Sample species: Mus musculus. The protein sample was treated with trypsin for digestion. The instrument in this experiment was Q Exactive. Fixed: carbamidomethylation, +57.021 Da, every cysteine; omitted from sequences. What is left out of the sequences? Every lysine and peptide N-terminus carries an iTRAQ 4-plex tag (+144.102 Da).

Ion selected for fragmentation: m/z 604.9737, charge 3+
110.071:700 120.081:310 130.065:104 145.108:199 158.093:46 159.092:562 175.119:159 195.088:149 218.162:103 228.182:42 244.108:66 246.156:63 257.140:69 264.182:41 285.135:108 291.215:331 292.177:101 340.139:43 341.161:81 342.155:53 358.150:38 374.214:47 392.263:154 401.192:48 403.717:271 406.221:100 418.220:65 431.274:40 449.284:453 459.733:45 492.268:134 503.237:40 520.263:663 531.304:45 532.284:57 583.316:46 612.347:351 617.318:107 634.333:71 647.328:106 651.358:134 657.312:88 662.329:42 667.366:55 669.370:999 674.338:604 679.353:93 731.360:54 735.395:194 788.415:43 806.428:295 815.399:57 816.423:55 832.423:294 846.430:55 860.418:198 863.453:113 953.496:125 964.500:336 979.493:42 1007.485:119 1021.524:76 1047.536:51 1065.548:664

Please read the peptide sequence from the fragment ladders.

Converting the precursor at m/z 604.9737 (3+) to neutral mass gives 1811.899 Da.

Reading the y ions from the C-terminus, with water plus a proton (19.018) as the start:
y1 291.215: +272.197 = K(+144.10)
y2 392.263: +101.048 = T
y3 449.284: +57.021 = G
y4 612.347: +163.063 = Y
y5 669.370: +57.023 = G
y6 806.428: +137.058 = H
y7 953.496: +147.068 = F
Step from the final y ion to the whole peptide (MH+): 859.41 = a gap (residues unknown)

In the b series, reading runs from the N-terminus and begins at a proton (1.007):
b1 292.177: +291.170 = F with the terminal +144.10
b2 406.221: +114.044 = N
b3 520.263: +114.042 = N
b4 617.318: +97.055 = P
b5 674.338: +57.020 = G
b6 860.418: +186.080 = W
b7 1007.485: +147.067 = F

The peptide that matches is FNNPGWFHGYGTK, with a calculated mass of 1811.899 Da.

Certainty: 99%
Identified fragments: 110.071 = imm H, 120.081 = imm F, 145.108 = intact tag, 159.092 = imm W, 195.088 = int(HG), 244.108 = int(GW), 257.140 = int(FH-28), 264.182 = a1, 285.135 = int(FH), 291.215 = y1, 292.177 = b1, 341.161 = int(PGW), 342.155 = int(FHG), 358.150 = int(HGY), 392.263 = y2, 403.717 = y6(2+), 406.221 = b2, 431.274 = y3-18, 449.284 = y3, 492.268 = a3, 503.237 = b3-17, 520.263 = b3, 612.347 = y4, 617.318 = b4, 647.328 = y10(2+), 651.358 = y5-18, 657.312 = b5-17, 669.370 = y5, 674.338 = b5, 788.415 = y6-18, 806.428 = y6, 832.423 = a6, 860.418 = b6, 953.496 = y7, 979.493 = a7, 1007.485 = b7